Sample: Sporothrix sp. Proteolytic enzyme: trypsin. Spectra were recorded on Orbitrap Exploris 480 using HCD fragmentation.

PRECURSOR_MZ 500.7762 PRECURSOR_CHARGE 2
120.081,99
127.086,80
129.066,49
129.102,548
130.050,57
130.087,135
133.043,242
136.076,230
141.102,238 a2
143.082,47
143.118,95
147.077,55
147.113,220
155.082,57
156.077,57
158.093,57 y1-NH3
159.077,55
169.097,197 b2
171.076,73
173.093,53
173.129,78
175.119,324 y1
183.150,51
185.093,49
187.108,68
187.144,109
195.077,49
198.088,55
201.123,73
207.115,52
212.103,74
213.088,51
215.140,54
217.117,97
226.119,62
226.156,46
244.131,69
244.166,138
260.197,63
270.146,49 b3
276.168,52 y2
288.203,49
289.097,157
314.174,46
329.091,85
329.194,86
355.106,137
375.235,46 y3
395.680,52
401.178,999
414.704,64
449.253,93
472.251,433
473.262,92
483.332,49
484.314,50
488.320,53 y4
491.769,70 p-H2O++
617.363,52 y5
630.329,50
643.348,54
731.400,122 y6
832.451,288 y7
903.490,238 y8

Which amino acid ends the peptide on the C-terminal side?
Arginine [R].

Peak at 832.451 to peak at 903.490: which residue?
Gap 71.039: alanine (A), residue mass 71.037.

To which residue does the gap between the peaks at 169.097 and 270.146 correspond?
gap=101.049; residue=threonine (T); residue mass=101.048

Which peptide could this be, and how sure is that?
PATNELVTR
Assignment confidence: very high, 99%
Other candidates: none close

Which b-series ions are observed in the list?
b2 and b3.

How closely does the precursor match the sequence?
The error is +2.9 ppm, given a calculated m/z of 500.7747.

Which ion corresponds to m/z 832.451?
m/z 832.451, ion y7, the last 7 residues (TNELVTR), charge 1+.

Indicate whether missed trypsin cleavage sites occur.
No site was missed.